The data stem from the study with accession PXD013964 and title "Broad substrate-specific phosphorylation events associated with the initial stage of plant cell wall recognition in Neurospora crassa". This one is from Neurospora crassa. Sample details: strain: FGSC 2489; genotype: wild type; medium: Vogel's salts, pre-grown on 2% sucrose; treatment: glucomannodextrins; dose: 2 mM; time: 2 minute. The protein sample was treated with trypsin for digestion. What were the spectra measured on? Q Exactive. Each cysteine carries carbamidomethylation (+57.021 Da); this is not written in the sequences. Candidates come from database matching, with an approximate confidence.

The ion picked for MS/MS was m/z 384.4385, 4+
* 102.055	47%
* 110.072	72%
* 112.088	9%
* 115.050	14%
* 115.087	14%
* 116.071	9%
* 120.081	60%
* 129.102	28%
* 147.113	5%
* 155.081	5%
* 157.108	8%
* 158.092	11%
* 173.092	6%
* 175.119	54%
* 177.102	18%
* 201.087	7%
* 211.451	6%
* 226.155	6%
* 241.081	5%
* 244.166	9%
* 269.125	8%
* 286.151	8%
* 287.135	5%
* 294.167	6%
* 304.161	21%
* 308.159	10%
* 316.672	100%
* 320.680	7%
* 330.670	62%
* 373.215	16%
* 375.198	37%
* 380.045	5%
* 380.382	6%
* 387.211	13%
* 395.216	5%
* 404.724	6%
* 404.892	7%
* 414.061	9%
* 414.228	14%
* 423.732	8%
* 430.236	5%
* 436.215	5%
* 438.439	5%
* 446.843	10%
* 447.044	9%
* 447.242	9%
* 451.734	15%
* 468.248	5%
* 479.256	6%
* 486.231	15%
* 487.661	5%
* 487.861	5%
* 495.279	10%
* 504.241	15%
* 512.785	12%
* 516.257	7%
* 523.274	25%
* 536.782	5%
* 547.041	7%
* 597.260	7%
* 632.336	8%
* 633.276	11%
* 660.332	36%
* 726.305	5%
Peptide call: HRTQHIEEEAER, 0.99
Mods: none | Molecular formula: C62H99N23O23 | Error: -2.3 ppm | Share of listed intensity explained: 51% | Bonds covered: 10 of 11 | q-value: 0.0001 | Protein's organism: Neurospora crassa | Observed mass: 1533.725 Da | Residues whose order the peaks leave open: H1-R2
Peak identities: immonium E 102.055, immonium H 110.072, immonium R-NH3 112.088, y1-H2O 157.108, y1-NH3 158.092, int. EA-CO 173.092, y1 175.119, int. EA 201.087, y2-H2O 286.151, y2-NH3 287.135, b2 294.167, y2 304.161, b5++ 330.670, y3 375.198, b6++ 387.211, b3 395.216, b7++ 451.734, y4-H2O 486.231, a4 495.279, y4 504.241, b8++ 516.257, b4 523.274, a5 632.336, b5 660.332